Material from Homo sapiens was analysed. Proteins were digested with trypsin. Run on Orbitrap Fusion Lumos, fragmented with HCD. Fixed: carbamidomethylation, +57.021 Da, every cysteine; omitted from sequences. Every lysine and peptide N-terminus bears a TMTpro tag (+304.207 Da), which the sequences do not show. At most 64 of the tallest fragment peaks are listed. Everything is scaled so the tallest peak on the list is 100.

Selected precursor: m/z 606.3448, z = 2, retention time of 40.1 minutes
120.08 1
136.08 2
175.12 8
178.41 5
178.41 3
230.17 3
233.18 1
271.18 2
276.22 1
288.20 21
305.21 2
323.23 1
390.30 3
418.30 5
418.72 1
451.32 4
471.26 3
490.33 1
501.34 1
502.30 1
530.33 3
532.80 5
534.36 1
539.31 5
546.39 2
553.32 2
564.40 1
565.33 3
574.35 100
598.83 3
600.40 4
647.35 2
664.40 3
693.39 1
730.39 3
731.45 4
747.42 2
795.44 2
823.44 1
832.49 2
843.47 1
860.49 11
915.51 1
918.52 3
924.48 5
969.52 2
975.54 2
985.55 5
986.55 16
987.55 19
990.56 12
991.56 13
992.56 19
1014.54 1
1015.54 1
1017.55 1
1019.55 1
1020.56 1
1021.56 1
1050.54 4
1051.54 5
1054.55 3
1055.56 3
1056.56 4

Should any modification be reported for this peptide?
Yes; oxidation on M2.

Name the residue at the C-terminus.
R = arginine.

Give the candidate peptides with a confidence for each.
- LM(+15.99)VMEIR 99%

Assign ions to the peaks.
574.35 is precursor-CH4SO++, 288.20 is y(2), 860.49 is b(5)-CH4SO, 175.12 is y(1), 924.48 is b(5), 418.30 is b(1), 600.40 is b(3)-CH4SO, 731.45 is b(4)-CH4SO, 730.39 is y(6)-CH4SO, 390.30 is a(1), 664.40 is b(3), 565.33 is b(2), 271.18 is y(2)-NH3, 305.21 is intact tag, 795.44 is b(4), 647.35 is y(5), 1021.56 is b(6)-H2O 2nd isotope, 501.34 is b(2)-CH4SO, 1020.56 is b(6)-H2O isotope, 1019.55 is b(6)-H2O

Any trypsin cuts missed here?
No missed sites.

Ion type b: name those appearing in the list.
b1, b2, b3, b4 and b5.

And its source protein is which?
Proteasome activator complex subunit 1 (PSME1, Q06323), residues 214 to 220.